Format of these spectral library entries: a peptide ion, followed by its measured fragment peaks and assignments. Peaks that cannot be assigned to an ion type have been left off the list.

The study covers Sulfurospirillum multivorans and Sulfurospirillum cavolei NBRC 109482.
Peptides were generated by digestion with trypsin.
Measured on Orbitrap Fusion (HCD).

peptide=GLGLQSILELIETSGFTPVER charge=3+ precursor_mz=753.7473
Peak: 805.421 / 100.0 (y7)
Peak: 892.453 / 70.3 (y8)
Peak: 500.283 / 63.6 (y4)
Peak: 993.500 / 52.1 (y9)
Peak: 601.331 / 47.1 (y5)
Peak: 1122.542 / 41.4 (y10)
Peak: 748.400 / 38.1 (y6)
Peak: 1024.604 / 29.6 (b10)
Peak: 120.081 / 29.6 (imm. F)
Peak: 911.520 / 29.5 (b9)
Peak: 143.118 / 21.2 (a2)
Peak: 243.134 / 21.2 (internal-LE)
Peak: 228.134 / 20.9 (b3)
Peak: 175.119 / 17.9 (y1)
Peak: 313.223 / 17.3 (a4)
Peak: 171.113 / 16.9 (b2)
Peak: 1006.593 / 16.5 (b10-H2O)
Peak: 356.218 / 13.4 (internal-ILE)
Peak: 1104.531 / 12.2 (y10-H2O)
Peak: 893.510 / 11.7 (b9-H2O)
Peak: 341.218 / 10.5 (b4)
Peak: 199.180 / 9.1 (internal-IL-CO)
Peak: 215.139 / 8.3 (internal-LE-CO)
Peak: 782.478 / 7.9 (b8)
Peak: 483.256 / 7.9 (y4-NH3)
Peak: 250.645 / 7.8 (y4^2+)
Peak: 326.171 / 7.6 (internal-PVE)
Peak: 227.175 / 7.0 (internal-IL)
Peak: 201.123 / 7.0 (internal-SI)
Peak: 469.277 / 7.0 (b5)
Peak: 1137.690 / 6.6 (b11)
Peak: 1235.624 / 6.6 (y11)
Peak: 669.393 / 6.6 (b7)
Peak: 1217.613 / 5.9 (y11-H2O)
Peak: 443.250 / 5.6 (internal-SILE)
Peak: 764.467 / 5.5 (b8-H2O)
Peak: 173.128 / 5.4 (internal-SI-CO)
Peak: 874.442 / 5.1 (y8-H2O)
Peak: 229.118 / 4.7 (internal-VE)
Reliability: near certain

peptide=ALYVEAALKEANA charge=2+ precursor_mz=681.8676
Peak: 136.076 / 100.0 (imm. Y)
Peak: 348.192 / 60.1 (b3)
Peak: 185.129 / 35.7 (b2)
Peak: 235.144 / 35.5 (internal-YV-CO)
Peak: 916.475 / 35.0 (y9)
Peak: 157.134 / 32.7 (a2)
Peak: 532.273 / 31.9 (y5)
Peak: 787.433 / 24.3 (y8)
Peak: 831.459 / 21.6 (b8)
Peak: 716.395 / 19.8 (y7)
Peak: 263.139 / 17.7 (internal-YV)
Peak: 645.356 / 17.6 (y6)
Peak: 1015.544 / 15.9 (y10)
Peak: 204.098 / 13.5 (y2)
Peak: 187.071 / 10.9 (y2-NH3)
Peak: 515.247 / 9.9 (y5-NH3)
Peak: 718.379 / 9.2 (b7)
Peak: 447.261 / 9.1 (b4)
Peak: 272.124 / 8.7 (internal-EAA)
Peak: 647.341 / 8.6 (b6)
Peak: 186.087 / 8.5 (y2-H2O)
Peak: 898.464 / 8.4 (y9-H2O)
Peak: 392.182 / 8.3 (internal-YVE)
Peak: 385.208 / 8.1 (internal-EAAL)
Peak: 463.219 / 7.0 (internal-YVEA)
Peak: 1088.600 / 6.9 (b10)
Peak: 229.118 / 6.8 (internal-VE)
Reliability: near certain